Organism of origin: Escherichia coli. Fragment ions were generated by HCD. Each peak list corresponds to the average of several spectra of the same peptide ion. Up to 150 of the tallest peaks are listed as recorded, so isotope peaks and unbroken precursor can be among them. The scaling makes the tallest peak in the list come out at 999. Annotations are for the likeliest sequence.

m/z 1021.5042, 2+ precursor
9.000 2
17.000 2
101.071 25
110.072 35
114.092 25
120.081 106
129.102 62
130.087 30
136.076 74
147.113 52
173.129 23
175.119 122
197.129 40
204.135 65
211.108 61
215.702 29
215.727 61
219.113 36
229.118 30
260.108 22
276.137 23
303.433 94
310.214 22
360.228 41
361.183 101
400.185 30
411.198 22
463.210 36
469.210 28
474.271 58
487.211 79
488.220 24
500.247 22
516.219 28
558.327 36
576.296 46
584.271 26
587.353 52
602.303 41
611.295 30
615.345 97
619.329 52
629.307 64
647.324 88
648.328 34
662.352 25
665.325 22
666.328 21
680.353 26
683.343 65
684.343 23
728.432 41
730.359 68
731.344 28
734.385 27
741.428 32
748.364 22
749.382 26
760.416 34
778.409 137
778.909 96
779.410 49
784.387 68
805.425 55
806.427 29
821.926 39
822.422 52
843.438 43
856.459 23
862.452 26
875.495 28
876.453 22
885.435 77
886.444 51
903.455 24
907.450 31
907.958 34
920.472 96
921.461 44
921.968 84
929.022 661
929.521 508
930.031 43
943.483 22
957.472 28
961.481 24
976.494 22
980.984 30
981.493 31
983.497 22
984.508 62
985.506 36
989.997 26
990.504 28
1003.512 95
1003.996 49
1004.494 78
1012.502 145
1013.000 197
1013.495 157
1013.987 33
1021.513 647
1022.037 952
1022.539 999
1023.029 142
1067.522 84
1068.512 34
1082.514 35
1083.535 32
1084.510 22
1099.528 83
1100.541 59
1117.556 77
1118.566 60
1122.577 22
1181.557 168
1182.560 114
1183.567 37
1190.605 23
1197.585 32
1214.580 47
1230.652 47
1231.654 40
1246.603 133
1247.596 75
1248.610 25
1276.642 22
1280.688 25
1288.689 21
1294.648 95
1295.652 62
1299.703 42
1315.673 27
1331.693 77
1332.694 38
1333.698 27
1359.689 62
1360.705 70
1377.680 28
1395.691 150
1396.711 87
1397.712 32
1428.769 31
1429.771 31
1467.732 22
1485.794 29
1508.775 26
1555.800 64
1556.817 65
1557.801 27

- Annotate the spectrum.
  imm F 120.081
y(1)+ 175.119
b(2)+ 219.113
b(3)+ 276.137
y(3)+ 361.183
y(4)+ 474.271
b(7)-H2O+ 516.219
y(5)+ 587.353
a(8)+ 619.329
b(8)-H2O+ 629.307
b(8)+ 647.324
b(8)+ M+1 648.328
b(9)-H2O+ 730.359
y(6)+ 734.385
y(7)-CH4SO+ 741.428
b(9)+ 748.364
y(7)+ 805.425
y(7)+ M+1 806.427
b(10)-H2O+ 843.438
y(8)-CH4SO+ 856.459
y(8)+ 920.472
y(8)+ M+1 921.461
b(11)-H2O+ 957.472
y(9)-CH4SO+ 1003.512
prec-H2O++ 1012.502
prec-NH3++ 1013.000
prec-NH3++ M+1 1013.495
prec-NH3++ M+2 1013.987
prec++ 1021.513
y(9)+ 1067.522
y(9)+ M+1 1068.512
y(10)-CH4SO+ 1117.556
y(10)-CH4SO+ M+1 1118.566
b(12)+ 1122.577
y(10)+ 1181.557
y(10)+ M+1 1182.560
y(10)+ M+2 1183.567
y(11)-CH4SO+ 1230.652
y(11)-CH4SO+ M+1 1231.654
y(11)-H2O+ 1276.642
y(11)+ 1294.648
y(11)+ M+1 1295.652
y(12)-CH4SO+ 1331.693
y(12)-CH4SO+ M+1 1332.694
y(12)-CH4SO+ M+2 1333.698
y(12)-H2O+ 1377.680
y(12)+ 1395.691
y(12)+ M+1 1396.711
y(12)+ M+2 1397.712
y(13)+ 1508.775

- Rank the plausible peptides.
  FAGSGGGLTINFDAM[Oxidation]LLGER (high, 99%)

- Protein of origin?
  Nucleoid-associated protein YejK (yejK, P33920), residues 285 to 304.

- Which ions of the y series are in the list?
  y1, y3, y4, y5, y6, y7, y8, y9, y10, y11, y12 and y13.

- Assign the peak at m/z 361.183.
  m/z 361.183 = y(3)+; the last 3 residues (GER), charge 1+.

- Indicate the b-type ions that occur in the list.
  b2, b3, b8, b9 and b12.